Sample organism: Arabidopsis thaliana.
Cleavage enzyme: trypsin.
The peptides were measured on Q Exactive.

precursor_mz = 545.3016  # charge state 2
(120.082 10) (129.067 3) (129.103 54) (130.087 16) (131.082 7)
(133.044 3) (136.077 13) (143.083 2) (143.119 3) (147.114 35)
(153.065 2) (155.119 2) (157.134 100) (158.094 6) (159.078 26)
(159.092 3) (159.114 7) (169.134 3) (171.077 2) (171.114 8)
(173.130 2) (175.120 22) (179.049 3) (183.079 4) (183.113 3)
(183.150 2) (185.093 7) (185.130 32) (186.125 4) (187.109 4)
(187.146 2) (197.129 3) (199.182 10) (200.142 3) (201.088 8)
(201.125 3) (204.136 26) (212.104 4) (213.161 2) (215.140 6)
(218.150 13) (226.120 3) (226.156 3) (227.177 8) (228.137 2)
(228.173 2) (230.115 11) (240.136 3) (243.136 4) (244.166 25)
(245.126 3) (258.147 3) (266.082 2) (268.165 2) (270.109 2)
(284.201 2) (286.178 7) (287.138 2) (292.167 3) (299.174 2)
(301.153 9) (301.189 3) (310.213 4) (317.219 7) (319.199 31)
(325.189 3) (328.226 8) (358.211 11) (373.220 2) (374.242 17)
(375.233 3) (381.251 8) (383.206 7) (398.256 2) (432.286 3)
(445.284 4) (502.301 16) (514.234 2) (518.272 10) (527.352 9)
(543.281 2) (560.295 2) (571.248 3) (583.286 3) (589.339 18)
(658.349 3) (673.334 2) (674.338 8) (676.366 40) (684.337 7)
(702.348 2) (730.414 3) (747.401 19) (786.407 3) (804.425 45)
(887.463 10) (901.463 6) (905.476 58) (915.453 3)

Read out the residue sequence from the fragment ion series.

With a charge of 2+, the precursor at m/z 545.3016 amounts to 1088.589 Da as a neutral molecule.

y ions: C-terminus first, starting mass water plus a proton (19.018):
y1 147.114: +128.096 = K
y2 204.136: +57.022 = G
y3 317.219: +113.083 = L/I
y4 374.242: +57.023 = G
y5 445.284: +71.042 = A
y6 502.301: +57.017 = G
y7 589.339: +87.038 = S
y8 676.366: +87.027 = S
y9 747.401: +71.035 = A
y10 804.425: +57.024 = G
y11 905.476: +101.051 = T
From the final y ion to the whole peptide (MH+): 184.12 = possibly A + L/I (order not shown)

Beginning at a proton (1.007), read the b ions from the N-terminus:
b2 185.130: +184.123 = possibly A + L/I (order not shown)
b3 286.178: +101.048 = T

What the steps support is [184.123 Da]TGASSGAGLGK; they leave the rest open. Read L as L or I.

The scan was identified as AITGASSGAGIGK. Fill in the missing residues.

- AI: calculated 184.121, observed 184.123
Peptide mass: 1088.583 Da (calculated).

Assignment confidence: secure, 99%
Marked peaks: internal GA (129.067), y(1)-H2O (129.103), y(1)-NH3 (130.087), internal TG-CO (131.082), internal GI-CO (143.119), y(1) (147.114), a(2) (157.134), internal TG (159.078), internal GI (171.114), b(2) (185.130), y(2)-H2O (186.125), y(2)-NH3 (187.109), internal IT-CO (187.146), internal IT-H2O (197.129), y(2) (204.136), internal TGA-H2O (212.104), internal IT (215.140), internal GIG (228.137), internal TGA (230.115), b(3)-H2O (268.165), b(3) (286.178), internal GAGI (299.174), y(3) (317.219), b(4)-H2O (325.189), y(4) (374.242), y(5) (445.284), y(6) (502.301), y(7) (589.339), y(8)-H2O (658.349), y(8) (676.366), y(9) (747.401), y(10)-H2O (786.407), y(10) (804.425), y(11)-H2O (887.463), y(11) (905.476)